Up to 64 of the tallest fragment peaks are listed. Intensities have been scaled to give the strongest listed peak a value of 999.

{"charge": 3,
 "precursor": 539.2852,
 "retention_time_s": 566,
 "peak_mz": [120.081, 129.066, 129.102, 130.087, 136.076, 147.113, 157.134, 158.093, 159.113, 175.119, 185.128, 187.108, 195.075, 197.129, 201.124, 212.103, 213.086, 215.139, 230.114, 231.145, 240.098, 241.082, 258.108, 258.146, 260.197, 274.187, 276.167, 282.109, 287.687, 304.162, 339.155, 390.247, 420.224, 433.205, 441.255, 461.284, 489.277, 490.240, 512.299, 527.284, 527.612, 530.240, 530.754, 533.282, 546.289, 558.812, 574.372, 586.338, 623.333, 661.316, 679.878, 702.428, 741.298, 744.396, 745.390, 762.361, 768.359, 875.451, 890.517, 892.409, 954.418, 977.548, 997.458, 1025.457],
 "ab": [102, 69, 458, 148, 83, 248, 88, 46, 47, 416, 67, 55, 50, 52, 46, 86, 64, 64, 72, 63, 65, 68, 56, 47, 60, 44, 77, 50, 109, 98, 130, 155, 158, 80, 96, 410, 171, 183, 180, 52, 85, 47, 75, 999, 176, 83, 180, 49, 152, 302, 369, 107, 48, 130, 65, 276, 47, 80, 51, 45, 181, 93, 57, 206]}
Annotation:
precursor-H2O+++ 533.282
y_1 175.119
y_4 461.284
y_12++ 679.878
b_9-NH3 1025.457
b_8-NH3 954.418
y_5 574.372
y_3 390.247
y_11++ 623.333
y_13++ 744.396
y_5++ 287.687
y_7 702.428
int. AL-CO 157.134
y_10++ 558.812
a_2 230.114
int. GA 129.066
b_2-NH3 241.082
int. AL 185.128
b_2-H2O 240.098
y_4++ 231.145
b_2 258.108
b_6-NH3 768.359
y_1-NH3 158.093
Rank 1: QELEREEGALASKR (confident, 99%)
PTMs: none | Formula: C66H114N22O25 | Calculated monoisotopic mass: 1614.8325 Da | Precursor mass error: +0.8 ppm | Bond coverage: 9 of 13 | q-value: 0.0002 | Observed mass: 1614.834 Da

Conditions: Sample conditions: strain: H9c2. Cleavage enzyme: trypsin. Peptide fragmentation: HCD.